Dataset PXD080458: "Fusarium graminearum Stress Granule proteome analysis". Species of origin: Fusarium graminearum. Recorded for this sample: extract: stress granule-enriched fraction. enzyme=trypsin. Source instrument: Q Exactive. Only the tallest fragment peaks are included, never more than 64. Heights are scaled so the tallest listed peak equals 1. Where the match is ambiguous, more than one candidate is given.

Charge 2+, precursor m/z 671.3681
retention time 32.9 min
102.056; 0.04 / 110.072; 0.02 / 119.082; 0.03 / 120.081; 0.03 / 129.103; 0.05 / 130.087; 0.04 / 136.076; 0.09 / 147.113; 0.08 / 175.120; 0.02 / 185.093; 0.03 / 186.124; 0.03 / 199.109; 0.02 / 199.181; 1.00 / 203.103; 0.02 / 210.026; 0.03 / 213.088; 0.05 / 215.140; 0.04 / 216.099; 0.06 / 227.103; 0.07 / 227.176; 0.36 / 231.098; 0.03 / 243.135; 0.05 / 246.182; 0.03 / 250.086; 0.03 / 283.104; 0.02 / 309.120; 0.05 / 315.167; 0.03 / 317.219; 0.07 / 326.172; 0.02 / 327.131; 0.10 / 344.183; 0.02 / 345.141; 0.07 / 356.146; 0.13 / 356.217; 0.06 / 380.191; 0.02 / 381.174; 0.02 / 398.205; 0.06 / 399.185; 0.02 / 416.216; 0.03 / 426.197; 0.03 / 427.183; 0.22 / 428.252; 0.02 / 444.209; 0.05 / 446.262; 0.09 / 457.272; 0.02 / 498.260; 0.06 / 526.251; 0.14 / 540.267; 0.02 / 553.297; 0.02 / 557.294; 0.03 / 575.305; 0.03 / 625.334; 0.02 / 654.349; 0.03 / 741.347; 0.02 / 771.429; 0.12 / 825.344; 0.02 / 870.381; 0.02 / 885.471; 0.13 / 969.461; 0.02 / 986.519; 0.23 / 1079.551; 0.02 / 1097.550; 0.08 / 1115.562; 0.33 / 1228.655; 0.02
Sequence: LIETNVPEEAVK (near certain)
PTMs: none; Molecular formula: C59H100N14O21; Precursor mass error: +2.2 ppm; Cleavages seen: 10 of 11; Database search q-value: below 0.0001; Residues the ladder does not order: V6-P7
Fragment annotation:
* 102.06 = imm. E
* 129.10 = y1-H2O+
* 130.09 = y1-NH3+
* 147.11 = y1+
* 199.11 = int(PE-CO)
* 199.18 = a2+
* 203.10 = int(ET-CO)
* 213.09 = int(ET-H2O)
* 215.14 = int(IE-CO)
* 216.10 = int(TN)
* 227.10 = int(PE)
* 227.18 = b2+
* 231.10 = int(ET)
* 243.14 = int(IE)
* 246.18 = y2+
* 315.17 = int(TNV)
* 317.22 = y3+
* 326.17 = int(VPE)
* 327.13 = int(ETN-H2O)
* 344.18 = int(IET)
* 345.14 = int(ETN)
* 356.15 = int(PEE)
* 356.22 = b3+
* 427.18 = int(PEEA)
* 428.25 = y4-H2O+
* 444.21 = int(ETNV)
* 446.26 = y4+
* 457.27 = b4+
* 526.25 = int(PEEAV)
* 553.30 = b5-H2O+
* 557.29 = y5-H2O+
* 575.31 = y5+
* 654.35 = y6-H2O+
* 771.43 = y7+
* 885.47 = y8+
* 986.52 = y9+
* 1097.55 = y10-H2O+
* 1115.56 = y10+
* 1228.66 = y11+